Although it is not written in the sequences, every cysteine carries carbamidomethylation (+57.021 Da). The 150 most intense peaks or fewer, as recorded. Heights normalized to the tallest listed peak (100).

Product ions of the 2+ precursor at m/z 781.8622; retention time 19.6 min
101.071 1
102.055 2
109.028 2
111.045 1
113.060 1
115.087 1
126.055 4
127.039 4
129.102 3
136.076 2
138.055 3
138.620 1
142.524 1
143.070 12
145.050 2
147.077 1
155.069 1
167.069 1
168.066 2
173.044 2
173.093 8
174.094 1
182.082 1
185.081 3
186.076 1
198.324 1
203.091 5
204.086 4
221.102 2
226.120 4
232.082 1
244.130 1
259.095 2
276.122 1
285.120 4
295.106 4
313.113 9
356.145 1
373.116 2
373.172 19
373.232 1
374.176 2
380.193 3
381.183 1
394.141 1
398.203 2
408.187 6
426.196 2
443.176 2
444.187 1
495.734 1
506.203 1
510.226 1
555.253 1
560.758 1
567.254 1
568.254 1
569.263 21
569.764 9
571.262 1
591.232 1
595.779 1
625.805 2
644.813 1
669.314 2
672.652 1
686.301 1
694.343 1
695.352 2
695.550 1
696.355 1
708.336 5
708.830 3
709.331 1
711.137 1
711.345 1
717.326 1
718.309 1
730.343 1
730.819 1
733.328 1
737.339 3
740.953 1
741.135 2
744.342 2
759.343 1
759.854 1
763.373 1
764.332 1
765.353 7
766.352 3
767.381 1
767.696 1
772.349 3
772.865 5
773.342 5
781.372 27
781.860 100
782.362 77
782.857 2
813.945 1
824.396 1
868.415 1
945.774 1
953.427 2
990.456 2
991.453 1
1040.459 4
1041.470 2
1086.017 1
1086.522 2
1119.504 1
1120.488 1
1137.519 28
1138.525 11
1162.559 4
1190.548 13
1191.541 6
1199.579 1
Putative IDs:
  [Gln->pyro-Glu]-QGGSLPSEEKGHPQE (high, 99%)
Modified residues: cyclisation to pyroglutamate on the N-terminus
Theoretical neutral mass: 1561.7009 Da
Precursor error: +5.7 ppm
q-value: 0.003
From protein: Secretogranin-1 (CHGB, P05060)
Location: 295-309
Order taken from the database: Q1-G3
Peaks accounted for:
- 781.860: precursor++
- 782.362: precursor++ M+1
- 1137.519: y10
- 569.263: y10++
- 373.172: y3
- 1190.548: b12
- 1138.525: y10 M+1
- 313.113: b4
- 569.764: y10++ M+1
- 408.187: b5-H2O
- 773.342: precursor-NH3++
- 772.865: precursor-H2O++
- 708.336: b14++
- 295.106: b4-H2O
- 226.120: int(PQ)
- 1040.459: y9
- 285.120: a4
- 1041.470: y9 M+1
- 398.203: a5
- 426.196: b5
- 782.857: precursor++ M+2
- 625.805: y11++
- 374.176: y3 M+1
- 953.427: y8
- 669.314: y12++
- 443.176: int(PSEE)
- 102.055: imm. E
- 259.095: y2-NH3
- 695.352: y6
- 356.145: y3-NH3
- 567.254: y5
- 824.396: y7
- 1120.488: y10-NH3
- 101.071: imm. Q
- 1119.504: y10-H2O
- 717.326: y14-H2O++
- 560.758: y10-NH3++
- 696.355: y6 M+1
- 595.779: b12++
- 276.122: y2
- 510.226: y4
- 568.254: y5 M+1

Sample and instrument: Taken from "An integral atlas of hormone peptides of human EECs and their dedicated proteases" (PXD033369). The material is from Homo sapiens. Recorded for this sample: genotype: wild type. These peptides were analyzed without prior protease digestion. Acquired on Orbitrap Exploris 480.